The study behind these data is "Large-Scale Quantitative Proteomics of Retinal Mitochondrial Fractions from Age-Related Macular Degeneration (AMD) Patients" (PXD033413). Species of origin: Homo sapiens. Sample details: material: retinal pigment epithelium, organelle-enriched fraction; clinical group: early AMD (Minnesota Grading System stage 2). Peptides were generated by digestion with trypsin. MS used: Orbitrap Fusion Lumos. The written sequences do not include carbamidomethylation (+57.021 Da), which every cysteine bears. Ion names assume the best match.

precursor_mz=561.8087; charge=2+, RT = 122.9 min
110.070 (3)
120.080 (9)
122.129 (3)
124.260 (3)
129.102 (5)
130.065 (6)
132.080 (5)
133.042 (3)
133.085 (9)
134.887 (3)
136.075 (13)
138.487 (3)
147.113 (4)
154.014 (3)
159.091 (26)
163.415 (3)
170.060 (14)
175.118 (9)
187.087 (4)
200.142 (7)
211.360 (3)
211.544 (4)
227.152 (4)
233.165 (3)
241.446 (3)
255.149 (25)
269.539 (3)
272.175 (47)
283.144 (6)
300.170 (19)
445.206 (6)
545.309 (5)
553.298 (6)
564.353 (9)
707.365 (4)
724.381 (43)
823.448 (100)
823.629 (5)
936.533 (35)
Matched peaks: 175.118 is y1 +R, 564.353 is y4 +YLL, 724.381 is y5 +C, 823.448 is y6 +V, 936.533 is y7 +L, 300.170 is b2 +WL, 272.175 is a2, 553.298 is prec-NH3++, 133.042 is imm. C(cam), 136.075 is imm. Y, 159.091 is imm. W
Likeliest peptide: WLVCYLLR [confident, 99%]
Formula: C54H83N13O11S | Calculated mass: 1121.6056 Da | Intensity explained: 67% | Bond coverage: 5 of 7 | Protein: Peroxisomal acyl-coenzyme A oxidase 3 (ACOX3, O15254) | Protein's organism: Homo sapiens | Measured neutral mass: 1121.603 Da | Stretches of unproven order: Y5-L7